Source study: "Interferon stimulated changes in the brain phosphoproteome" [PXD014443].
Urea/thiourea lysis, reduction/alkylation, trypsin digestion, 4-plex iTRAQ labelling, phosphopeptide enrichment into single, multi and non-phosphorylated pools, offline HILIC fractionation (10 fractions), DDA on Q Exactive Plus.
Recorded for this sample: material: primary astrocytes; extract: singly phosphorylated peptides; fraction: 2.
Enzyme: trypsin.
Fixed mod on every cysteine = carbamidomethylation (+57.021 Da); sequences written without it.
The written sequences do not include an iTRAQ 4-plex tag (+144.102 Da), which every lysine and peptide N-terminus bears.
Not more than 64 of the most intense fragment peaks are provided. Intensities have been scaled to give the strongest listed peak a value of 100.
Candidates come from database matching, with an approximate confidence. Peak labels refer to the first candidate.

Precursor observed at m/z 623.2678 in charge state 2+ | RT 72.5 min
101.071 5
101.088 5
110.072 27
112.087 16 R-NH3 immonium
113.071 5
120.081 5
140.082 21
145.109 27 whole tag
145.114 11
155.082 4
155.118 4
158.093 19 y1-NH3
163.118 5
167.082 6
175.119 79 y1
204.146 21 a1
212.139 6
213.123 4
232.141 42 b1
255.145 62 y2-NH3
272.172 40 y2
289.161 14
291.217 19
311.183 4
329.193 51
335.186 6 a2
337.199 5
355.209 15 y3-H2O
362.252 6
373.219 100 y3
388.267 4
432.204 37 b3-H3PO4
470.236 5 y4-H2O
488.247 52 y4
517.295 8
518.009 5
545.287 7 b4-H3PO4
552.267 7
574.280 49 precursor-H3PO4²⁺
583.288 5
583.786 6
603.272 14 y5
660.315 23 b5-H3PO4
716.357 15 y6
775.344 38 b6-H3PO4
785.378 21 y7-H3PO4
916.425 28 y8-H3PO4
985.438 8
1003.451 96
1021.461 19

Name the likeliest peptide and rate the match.
  SMS[Phospho]IDDTPR, 99%

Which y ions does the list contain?
y1, y2, y3, y4, y5 and y6.

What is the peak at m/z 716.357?
The m/z 716.357 peak is y6, meaning the last 6 residues (IDDTPR), charge 1+.